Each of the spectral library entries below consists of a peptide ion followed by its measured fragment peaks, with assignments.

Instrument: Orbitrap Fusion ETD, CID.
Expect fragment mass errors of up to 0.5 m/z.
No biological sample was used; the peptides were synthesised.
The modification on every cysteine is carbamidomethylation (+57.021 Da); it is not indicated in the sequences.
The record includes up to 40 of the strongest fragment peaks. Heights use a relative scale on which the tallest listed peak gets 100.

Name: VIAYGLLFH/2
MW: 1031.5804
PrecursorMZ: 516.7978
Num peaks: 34
185.08 18 a2
186.05 1
213.10 23 b2
214.10 1
284.14 9 b3
285.17 1
303.10 4 y2
381.72 3
402.16 1
410.72 2 y7++
416.21 6 y3
419.20 5 a4
447.22 7 b4
448.20 1 b4 iso1
467.07 2
488.42 2
498.08 5
499.16 1
504.27 3 b5
507.59 3
508.32 1
529.32 3 y4
586.34 19 y5
587.33 4 y5 iso1
617.28 5 b6
618.32 1 b6 iso1
621.94 2
730.40 4 b7
749.33 21 y6
750.31 6 y6 iso1
820.38 100 y7
821.40 24 y7 iso1
877.47 1 b8
933.45 2
Conf.: 99%

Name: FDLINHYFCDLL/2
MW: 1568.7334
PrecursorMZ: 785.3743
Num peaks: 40
515.21 13
520.19 8 y4
589.88 7
606.74 7
631.28 10
632.42 9
640.50 7
646.39 24
649.56 14
650.46 12
654.45 12 y10++ or b10-H2O++
663.43 97 b10++
665.28 10
697.39 9
702.37 16
705.96 82
711.00 18
719.95 100 b11++
721.41 16
729.37 7
748.42 11
757.17 79
757.90 22
762.47 9
767.41 16
768.33 7
776.48 18 parent-H2O++
812.42 9
849.35 14
868.48 12
883.46 10
939.51 12
1050.45 29 b8
1051.45 9 b8 iso1
1057.48 12
1081.45 8 y8
1210.49 13 b9
1291.49 7
1325.50 23 b10
1326.50 9 b10 iso1
Conf.: 98%